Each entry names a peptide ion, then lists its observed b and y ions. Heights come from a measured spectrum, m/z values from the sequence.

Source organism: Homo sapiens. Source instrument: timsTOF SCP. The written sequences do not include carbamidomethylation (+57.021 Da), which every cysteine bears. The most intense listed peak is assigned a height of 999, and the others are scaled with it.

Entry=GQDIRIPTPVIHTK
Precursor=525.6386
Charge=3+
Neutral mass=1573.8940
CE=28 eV
347.716 933 = y6++; 498.303 999 = y4; 570.299 450 = b5;
637.901 556 = y11++; 683.383 820 = b6; 694.425 562 = y6;
695.414 404 = y12++; 881.484 708 = b8

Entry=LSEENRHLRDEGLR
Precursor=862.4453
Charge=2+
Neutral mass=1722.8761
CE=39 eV
345.224 999 = y3; 474.267 596 = y4; 589.294 737 = y5;
995.538 404 = y8; 1250.624 444 = b10

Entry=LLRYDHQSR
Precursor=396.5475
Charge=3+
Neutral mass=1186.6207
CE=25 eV
262.151 267 = y2; 264.138 570 = y4++; 383.277 389 = b3;
390.210 470 = y3; 463.746 863 = b7++; 481.234 344 = y7++;
507.262 656 = b8++; 527.268 262 = y4; 537.776 999 = y8++;
546.340 664 = b4; 642.295 280 = y5; 661.367 728 = b5;
805.359 217 = y6

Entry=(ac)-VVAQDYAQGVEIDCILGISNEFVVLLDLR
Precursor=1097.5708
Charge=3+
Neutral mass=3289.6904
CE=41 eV
555.277 463 = b5; 728.466 999 = y6; 974.458 564 = b9

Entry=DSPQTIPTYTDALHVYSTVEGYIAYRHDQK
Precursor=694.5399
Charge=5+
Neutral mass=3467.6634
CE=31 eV
203.066 420 = b2; 390.198 312 = y3; 428.178 393 = b4;
515.775 231 = y8++; 527.257 340 = y4; 529.225 752 = b5;
625.817 177 = y10++; 642.309 262 = b6; 690.339 363 = y11++;
739.362 235 = b7; 739.873 231 = y12++; 790.397 486 = y13++;
833.913 405 = y14++; 840.410 181 = b8; 846.422 85 = y6;
915.444 999 = y15++; 917.459 259 = y7; 1030.543 266 = y8;
1110.029 328 = b20++; 1393.663 35 = b25++

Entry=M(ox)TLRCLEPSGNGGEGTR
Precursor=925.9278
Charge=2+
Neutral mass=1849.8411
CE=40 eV
576.274 435 = y6; 690.317 514 = y7; 747.338 999 = y8;
931.423 250 = y10; 1017.486 642 = b8; 1104.518 792 = b9;
1161.539 692 = b10; 1275.582 706 = b11

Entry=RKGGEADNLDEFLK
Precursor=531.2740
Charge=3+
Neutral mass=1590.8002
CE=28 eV
399.246 999 = b4; 407.265 506 = y3; 528.289 583 = b5;
528.757 852 = b10++; 532.767 532 = y9++; 536.308 602 = y4;
599.326 333 = b6; 651.335 423 = y5; 666.813 519 = b12++;
764.419 128 = y6; 828.396 378 = b8; 878.462 429 = y7;
993.489 237 = y8

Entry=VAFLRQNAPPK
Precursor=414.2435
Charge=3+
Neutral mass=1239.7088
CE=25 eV
244.166 587 = y2; 341.218 999 = y3; 405.733 876 = y7++;
412.255 535 = y4; 535.809 929 = y9++; 571.327 920 = y10++;
654.357 587 = y6; 810.458 894 = y7; 923.542 622 = y8

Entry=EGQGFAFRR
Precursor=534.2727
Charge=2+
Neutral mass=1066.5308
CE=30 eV
315.130 320 = b3; 478.288 979 = y3; 549.326 799 = y4;
590.257 869 = b6; 753.415 999 = y6; 881.474 939 = y7;
893.426 849 = b8; 938.495 539 = y8

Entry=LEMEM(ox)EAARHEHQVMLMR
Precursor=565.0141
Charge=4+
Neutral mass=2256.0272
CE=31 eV
306.159 462 = y2; 419.243 613 = y3; 550.284 613 = y4;
649.352 403 = y5; 668.840 512 = y10++; 672.290 747 = b11++;
704.358 705 = y11++; 739.877 865 = y12++; 777.411 923 = y6;
804.398 999 = y13++; 877.916 839 = y14++; 914.470 546 = y7;
942.437 319 = y15++; 1043.512 462 = y8

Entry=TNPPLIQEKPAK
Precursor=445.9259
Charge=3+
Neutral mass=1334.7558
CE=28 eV
216.098 295 = b2; 218.150 254 = y2; 315.203 402 = y3;
407.245 293 = y7++; 410.203 233 = b4; 443.298 368 = y4;
463.787 169 = y8++; 512.313 999 = y9++; 560.840 814 = y10++;
572.340 334 = y5; 700.399 293 = y6; 813.483 107 = y7;
926.567 178 = y8; 1023.620 130 = y9

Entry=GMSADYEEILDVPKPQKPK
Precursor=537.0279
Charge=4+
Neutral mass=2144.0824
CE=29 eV
411.763 285 = y7++; 461.298 915 = y8++; 462.165 663 = b5;
518.811 714 = y9++; 575.353 999 = y10++; 597.372 520 = y5;
754.271 445 = b7; 822.520 831 = y7; 899.983 579 = y15++;
921.588 277 = y8